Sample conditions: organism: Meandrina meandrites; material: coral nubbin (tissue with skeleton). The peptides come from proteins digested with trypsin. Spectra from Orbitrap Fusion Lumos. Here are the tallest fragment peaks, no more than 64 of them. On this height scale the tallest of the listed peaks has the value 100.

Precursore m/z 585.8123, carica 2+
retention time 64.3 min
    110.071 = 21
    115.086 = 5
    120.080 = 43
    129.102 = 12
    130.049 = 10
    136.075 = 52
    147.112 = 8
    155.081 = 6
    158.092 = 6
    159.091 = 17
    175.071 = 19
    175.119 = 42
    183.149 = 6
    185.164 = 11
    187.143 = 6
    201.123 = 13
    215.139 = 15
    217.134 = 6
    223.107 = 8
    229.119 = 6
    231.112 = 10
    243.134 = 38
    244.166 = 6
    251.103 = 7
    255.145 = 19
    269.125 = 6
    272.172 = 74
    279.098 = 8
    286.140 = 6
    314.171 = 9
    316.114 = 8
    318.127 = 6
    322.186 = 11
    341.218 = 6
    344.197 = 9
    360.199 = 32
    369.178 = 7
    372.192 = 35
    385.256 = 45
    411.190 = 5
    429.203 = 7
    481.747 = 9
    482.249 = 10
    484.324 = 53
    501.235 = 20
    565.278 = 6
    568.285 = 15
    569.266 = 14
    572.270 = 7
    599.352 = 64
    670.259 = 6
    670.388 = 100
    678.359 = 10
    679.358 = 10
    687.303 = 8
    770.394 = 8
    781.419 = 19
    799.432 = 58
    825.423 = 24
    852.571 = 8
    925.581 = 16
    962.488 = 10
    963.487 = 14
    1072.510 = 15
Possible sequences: {"[Gln->pyro-Glu]-QFLEADVLPR": "99%"}
Monoisotopic mass: 1169.6081 Da; Explained intensity: 59%; Bonds covered: 7 of 9; Observed mass: 1169.610 Da; Order not shown by the fragments: Q1-L3
Assignments: [(120.080, "imm. F"), (158.092, "y1-NH3"), (175.119, "y1"), (215.139, "int. LE-CO"), (231.112, "a2"), (243.134, "int. LE"), (255.145, "y2-NH3"), (272.172, "y2"), (286.140, "int. ADV"), (314.171, "int. LEA"), (316.114, "int. EAD"), (344.197, "a3"), (372.192, "b3"), (385.256, "y3"), (484.324, "y4"), (501.235, "b4"), (572.270, "b5"), (599.352, "y5"), (670.388, "y6"), (687.303, "b6"), (781.419, "y7-H2O"), (799.432, "y7")]